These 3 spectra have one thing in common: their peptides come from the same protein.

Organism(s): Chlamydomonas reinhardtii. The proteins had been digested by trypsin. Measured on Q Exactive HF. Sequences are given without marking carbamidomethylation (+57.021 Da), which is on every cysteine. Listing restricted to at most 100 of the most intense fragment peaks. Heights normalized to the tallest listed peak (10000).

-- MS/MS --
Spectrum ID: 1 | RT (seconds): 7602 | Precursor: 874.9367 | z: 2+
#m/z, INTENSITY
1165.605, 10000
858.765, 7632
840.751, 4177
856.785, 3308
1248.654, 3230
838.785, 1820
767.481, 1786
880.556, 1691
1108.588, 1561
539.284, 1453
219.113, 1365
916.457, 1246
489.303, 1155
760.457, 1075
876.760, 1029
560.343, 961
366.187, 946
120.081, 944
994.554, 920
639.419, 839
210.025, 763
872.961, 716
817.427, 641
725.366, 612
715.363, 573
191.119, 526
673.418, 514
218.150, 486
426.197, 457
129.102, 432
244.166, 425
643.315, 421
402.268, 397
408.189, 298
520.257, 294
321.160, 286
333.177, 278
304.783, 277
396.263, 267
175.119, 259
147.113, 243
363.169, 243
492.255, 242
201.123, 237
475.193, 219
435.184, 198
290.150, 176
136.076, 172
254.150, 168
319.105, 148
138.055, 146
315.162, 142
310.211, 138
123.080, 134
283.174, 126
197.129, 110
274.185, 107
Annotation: 147.113 y1+, 218.150 y2+, 402.268 y4+, 489.303 y5+, 560.343 y6+, 673.418 y7+, 760.457 y8+, 994.554 y10+, 1108.588 y12+, 1165.605 y13+, 219.113 b2+, 366.187 b3+, 129.102 y1-H2O+, 201.123 y2-NH3+, 1248.654 y14-CH4SO+, 520.257 b5-CH4SO+, 191.119 a2+, 290.150 internal-AFA, 319.105 internal-M[Oxidation]GGG, 120.081 Imm-F
Candidate peptides:
1. FAFAM[Oxidation]GGGSFSIASLAAK (99%)

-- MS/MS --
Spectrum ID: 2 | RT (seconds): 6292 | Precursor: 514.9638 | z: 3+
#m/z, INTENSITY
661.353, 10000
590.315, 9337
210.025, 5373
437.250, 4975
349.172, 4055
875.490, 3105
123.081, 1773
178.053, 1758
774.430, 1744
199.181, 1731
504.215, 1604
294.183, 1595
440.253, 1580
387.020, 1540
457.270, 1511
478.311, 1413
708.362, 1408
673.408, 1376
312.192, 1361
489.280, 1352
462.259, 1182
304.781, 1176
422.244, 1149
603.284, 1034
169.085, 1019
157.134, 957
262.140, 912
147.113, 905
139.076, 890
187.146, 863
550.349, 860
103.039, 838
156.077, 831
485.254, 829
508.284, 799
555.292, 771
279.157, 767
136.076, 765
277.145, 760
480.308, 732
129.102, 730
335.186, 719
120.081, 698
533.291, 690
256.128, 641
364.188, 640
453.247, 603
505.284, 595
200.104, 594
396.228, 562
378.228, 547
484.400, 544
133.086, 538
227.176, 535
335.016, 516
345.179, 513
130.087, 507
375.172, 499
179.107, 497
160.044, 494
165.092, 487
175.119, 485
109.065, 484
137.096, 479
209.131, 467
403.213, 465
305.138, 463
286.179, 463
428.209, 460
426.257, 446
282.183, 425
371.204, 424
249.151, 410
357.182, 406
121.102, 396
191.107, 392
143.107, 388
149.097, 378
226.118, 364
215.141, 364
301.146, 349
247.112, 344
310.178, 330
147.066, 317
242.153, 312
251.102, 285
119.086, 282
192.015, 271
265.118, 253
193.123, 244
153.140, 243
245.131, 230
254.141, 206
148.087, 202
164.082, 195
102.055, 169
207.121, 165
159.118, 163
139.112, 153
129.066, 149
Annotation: 147.113 y1+, 262.140 y2+, 349.172 y3+, 462.259 y4+, 533.291 y5+, 590.315 y6+, 661.353 y7+, 774.430 y8+, 875.490 y9+, 286.179 b3+, 129.102 y1-H2O+, 130.087 y1-NH3+, 440.253 b5-H2O+, 157.134 a2+, 200.104 internal-AGA, 242.153 internal-IAG, 282.183 internal-APL, 294.183 internal-PLT-H2O, 312.192 internal-PLT, 345.179 internal-ATTA
Candidate peptides:
1. LATTAPLTIAGAISDK (99%)

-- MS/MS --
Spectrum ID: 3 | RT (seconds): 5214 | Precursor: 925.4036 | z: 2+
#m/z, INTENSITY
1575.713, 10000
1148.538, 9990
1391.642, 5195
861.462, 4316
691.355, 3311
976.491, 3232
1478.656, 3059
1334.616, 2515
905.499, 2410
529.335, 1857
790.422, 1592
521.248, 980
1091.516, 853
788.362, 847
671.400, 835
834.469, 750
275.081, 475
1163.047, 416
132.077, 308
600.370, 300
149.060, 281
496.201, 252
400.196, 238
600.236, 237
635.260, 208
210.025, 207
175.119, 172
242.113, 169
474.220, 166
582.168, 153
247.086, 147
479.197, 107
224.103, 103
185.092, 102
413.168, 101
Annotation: 175.119 y1+, 521.248 y4+, 691.355 y6+, 790.422 y7+, 861.462 y8+, 976.491 y9+, 1091.516 y10+, 1148.538 y11+, 1334.616 y12+, 1391.642 y13+, 1478.656 y14+, 1575.713 y15+, 788.362 y15++, 275.081 b2+, 247.086 a2+, 185.092 internal-PS, 224.103 internal-PSG-H2O, 242.113 internal-PSG
Candidate peptides:
1. NCPSGWGDDAVGLSCVR (99%)

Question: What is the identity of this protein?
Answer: Chitin-binding type-2 domain-containing protein (CHLRE_08g363100v5, A0A2K3DGN6).